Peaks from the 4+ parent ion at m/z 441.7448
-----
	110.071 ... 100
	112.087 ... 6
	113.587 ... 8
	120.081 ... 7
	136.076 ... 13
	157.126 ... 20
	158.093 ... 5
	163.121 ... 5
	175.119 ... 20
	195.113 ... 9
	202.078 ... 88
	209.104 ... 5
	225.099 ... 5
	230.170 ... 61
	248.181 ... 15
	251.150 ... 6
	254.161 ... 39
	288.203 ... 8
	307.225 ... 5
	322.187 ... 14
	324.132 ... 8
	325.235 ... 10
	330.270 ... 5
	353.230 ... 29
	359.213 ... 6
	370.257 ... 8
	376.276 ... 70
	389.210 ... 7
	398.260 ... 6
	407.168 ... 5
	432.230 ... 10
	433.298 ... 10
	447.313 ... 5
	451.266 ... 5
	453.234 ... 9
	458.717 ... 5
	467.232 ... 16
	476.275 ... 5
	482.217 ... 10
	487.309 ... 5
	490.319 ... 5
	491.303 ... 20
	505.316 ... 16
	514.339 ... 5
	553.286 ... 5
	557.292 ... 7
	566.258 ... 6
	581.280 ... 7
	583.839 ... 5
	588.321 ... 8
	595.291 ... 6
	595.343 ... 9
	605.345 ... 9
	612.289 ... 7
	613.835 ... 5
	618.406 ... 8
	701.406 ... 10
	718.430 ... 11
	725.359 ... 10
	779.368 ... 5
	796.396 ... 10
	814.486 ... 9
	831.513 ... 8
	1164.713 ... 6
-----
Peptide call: RPVQEDAHLINDK(tmt)
Conf.: secure
Mods: a TMT 6/10/11-plex tag on K13 | Elemental formula: C73[13C]4H127N22[15N]O24 | Observed mass: 1762.950 Da | Residues whose order the peaks leave open: R1-P2, Q4-D6
Peak assignments:
- Imm-H, 110.071
- Imm-R-17, 112.087
- int. AH, 209.104
- cleaved tag, 230.170
- int. HL, 251.150
- b2, 254.161
- int. AHL, 322.187
- int. DAH, 324.132
- a3, 325.235
- b3, 353.230
- y1, 376.276
- b8-17^2, 458.717
- b8^2, 467.232
- y6-17^2, 476.275
- y2, 491.303
- y3-17, 588.321
- y3, 605.345
- y4-17, 701.406
- y4, 718.430
- b6, 725.359
- b7-17, 779.368
- b7, 796.396
- y5-17, 814.486
- y5, 831.513

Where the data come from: Species sampled: Chryseobacterium sp. P567. Recorded for this sample: strain: WX1; material: cells; time: 24 h; medium: doxycycline degradation medium. Digested with trypsin. Instrument = Orbitrap Exploris 480; fragmentation = HCD.